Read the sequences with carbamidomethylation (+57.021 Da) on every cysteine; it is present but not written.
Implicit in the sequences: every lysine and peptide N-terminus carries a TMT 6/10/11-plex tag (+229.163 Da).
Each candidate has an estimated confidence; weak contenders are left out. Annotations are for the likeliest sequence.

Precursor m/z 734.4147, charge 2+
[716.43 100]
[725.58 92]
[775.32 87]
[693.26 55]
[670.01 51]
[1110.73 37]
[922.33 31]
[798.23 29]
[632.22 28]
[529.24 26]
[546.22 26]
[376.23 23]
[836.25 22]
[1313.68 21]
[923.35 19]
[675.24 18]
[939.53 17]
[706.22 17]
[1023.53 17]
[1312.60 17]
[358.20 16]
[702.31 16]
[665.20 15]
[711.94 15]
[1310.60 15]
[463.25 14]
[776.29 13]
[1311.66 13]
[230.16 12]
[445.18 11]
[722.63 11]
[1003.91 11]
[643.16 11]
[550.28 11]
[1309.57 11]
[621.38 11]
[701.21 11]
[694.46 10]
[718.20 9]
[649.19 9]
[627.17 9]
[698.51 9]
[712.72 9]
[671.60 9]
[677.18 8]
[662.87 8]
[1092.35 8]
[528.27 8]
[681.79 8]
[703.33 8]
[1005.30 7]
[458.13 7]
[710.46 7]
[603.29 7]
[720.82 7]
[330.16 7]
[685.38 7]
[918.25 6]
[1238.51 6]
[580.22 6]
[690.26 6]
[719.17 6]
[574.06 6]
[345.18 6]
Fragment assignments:
| m/z | ion |
|---|---|
| 376.23 | y_1+ |
| 463.25 | y_2+ |
| 550.28 | y_3+ |
| 775.32 | y_5+ |
| 922.33 | y_6+ |
| 1023.53 | y_7+ |
| 1110.73 | y_8+ |
| 358.20 | b_1+ |
| 445.18 | b_2+ |
| 546.22 | b_3+ |
| 693.26 | b_4+ |
| 1092.35 | b_8+ |
| 528.27 | b_3-H2O+ |
| 529.24 | b_3-NH3+ |
| 675.24 | b_4-H2O+ |
| 330.16 | a_1+ |
| 725.58 | parent-H2O++ |
| 776.29 | y_5+ isotope |
| 923.35 | y_6+ isotope |
Plausible peptides:
1. QSTFPQSSK	99%
Chemical formula: C59[13C]8H108N14[15N]2O20 | Precursor mass error: +0.9 ppm | Cleavages seen: 7 of 8 | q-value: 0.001 | Protein: Adenomatous polyposis coli protein (APC, P25054) | Residues: 1930-1938 | Protein's organism: Homo sapiens | Measured neutral mass: 1466.815 Da

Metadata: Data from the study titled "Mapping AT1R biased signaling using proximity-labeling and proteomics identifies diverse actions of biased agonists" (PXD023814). Source organism: Homo sapiens. Recorded for this sample: material: cells (streptavidin-enriched proximity-labeled proteins); genotype: doxycycline-inducible AT1R-APEX overexpression; extract: biotin-streptavidin enrichment; method: TMT multiplexed labeling, Orbitrap. For digestion, trypsin was used. The data were collected using CID fragmentation. The fragment scans are low resolution (about ±0.5 m/z).